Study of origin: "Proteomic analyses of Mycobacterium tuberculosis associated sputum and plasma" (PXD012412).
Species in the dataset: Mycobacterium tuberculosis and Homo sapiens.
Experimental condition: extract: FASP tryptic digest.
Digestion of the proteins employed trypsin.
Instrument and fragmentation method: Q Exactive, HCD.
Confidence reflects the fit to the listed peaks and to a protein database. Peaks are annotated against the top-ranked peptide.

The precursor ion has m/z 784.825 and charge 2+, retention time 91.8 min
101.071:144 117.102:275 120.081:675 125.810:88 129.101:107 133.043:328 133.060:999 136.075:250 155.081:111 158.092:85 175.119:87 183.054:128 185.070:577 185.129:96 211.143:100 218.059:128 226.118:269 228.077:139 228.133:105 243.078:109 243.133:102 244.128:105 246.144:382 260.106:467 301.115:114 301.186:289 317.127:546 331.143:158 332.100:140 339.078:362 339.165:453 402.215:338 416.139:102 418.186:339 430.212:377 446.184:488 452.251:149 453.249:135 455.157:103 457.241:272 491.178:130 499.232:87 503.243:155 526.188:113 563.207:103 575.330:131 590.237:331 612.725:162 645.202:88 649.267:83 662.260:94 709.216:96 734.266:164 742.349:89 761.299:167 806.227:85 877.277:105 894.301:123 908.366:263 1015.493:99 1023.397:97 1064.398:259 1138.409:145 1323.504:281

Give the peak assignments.
120.081: imm. F
133.043: imm. C(cam)
133.060: y1
228.133: y2-H2O
246.144: y2
260.106: b2
301.115: internal DNA
317.127: b3
331.143: internal C(cam)GL
332.100: internal C(cam)GN
402.215: a4
416.139: internal DDNA
430.212: b4
590.237: b5
761.299: b7
908.366: b8
1023.397: b9
1323.504: b12

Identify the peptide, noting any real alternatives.
1. VC(cam)GLC(cam)GNFDDNAIN (0.99)

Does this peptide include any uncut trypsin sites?
No missed sites.

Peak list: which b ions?
b2, b3, b4, b5, b7, b8, b9 and b12.

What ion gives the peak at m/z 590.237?
m/z 590.237, ion b5, the first 5 residues (VCGLC), charge 1+.